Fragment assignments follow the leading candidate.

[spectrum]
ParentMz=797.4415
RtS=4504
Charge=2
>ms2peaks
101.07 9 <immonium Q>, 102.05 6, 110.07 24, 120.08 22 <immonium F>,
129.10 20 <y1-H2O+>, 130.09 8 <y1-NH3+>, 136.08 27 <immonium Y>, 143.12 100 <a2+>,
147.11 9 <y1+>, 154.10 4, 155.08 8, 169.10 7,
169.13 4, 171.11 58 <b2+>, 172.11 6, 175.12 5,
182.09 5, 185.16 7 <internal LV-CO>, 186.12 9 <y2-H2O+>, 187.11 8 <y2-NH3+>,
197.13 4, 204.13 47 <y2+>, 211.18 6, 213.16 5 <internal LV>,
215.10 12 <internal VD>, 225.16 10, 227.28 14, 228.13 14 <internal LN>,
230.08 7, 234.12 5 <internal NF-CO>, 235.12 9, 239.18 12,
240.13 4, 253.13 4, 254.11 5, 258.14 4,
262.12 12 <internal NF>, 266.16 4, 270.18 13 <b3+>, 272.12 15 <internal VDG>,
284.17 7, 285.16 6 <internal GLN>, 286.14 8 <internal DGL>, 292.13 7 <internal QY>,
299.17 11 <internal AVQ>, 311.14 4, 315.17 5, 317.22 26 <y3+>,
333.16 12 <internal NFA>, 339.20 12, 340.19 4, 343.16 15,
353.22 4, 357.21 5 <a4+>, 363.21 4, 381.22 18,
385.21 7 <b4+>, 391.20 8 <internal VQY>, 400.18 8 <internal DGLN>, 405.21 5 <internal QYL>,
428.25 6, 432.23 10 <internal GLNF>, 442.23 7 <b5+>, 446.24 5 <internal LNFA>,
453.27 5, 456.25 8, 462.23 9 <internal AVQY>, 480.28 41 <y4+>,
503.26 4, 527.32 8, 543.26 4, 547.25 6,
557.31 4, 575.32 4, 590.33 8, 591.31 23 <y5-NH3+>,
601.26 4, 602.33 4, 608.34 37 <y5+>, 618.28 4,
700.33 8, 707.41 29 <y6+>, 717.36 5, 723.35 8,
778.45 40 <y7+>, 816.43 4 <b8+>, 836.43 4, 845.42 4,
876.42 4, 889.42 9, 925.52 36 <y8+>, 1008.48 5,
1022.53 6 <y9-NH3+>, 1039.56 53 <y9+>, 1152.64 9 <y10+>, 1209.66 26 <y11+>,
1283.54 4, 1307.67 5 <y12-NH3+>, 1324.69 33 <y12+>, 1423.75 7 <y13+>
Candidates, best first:
* GLVDGLNFAVQYLGK | fairly high
PTMs: none
Formula: C74H116N18O21
Monoisotopic mass: 1592.8562 Da
Intensity explained: 72%
Cleavages seen: 13 of 14
Precursor neutral mass: 1592.868 Da
Specificity: one end was not made by the enzyme

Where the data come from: Enzymatic digestion was performed using trypsin. Spectra were acquired by HCD fragmentation.